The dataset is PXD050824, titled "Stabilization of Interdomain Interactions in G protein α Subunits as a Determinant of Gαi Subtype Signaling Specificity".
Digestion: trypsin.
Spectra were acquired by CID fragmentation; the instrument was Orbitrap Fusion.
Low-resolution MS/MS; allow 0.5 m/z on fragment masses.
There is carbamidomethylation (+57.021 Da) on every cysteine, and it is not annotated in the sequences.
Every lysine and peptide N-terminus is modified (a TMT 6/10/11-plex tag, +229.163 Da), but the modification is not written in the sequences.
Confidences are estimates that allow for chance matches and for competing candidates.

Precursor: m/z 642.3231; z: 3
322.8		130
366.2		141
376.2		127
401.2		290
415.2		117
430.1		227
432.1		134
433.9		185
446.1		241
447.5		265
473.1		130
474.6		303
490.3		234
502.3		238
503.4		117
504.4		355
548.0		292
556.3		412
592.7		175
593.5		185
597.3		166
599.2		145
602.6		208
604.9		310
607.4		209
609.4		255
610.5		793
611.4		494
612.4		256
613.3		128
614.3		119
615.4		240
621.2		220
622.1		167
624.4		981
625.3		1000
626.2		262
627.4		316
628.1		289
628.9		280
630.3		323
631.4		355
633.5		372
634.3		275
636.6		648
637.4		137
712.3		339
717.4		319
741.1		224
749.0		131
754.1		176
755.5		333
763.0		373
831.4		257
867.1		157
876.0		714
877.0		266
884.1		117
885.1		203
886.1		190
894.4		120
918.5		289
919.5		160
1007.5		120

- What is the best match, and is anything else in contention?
  REESYLSNSQTPER [99%]

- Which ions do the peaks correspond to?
  b13++: 876.0
precursor-H2O+++: 636.6
b11++: 763.0
b6++: 504.4
b10++: 712.3
y5: 630.3
y6: 717.4
b8++: 604.9
b7++: 548.0
y3: 401.2
y8: 918.5
y7: 831.4
y4: 502.3
y8 M+1: 919.5
b4++: 366.2
b3++: 322.8
b5: 894.4
b6: 1007.5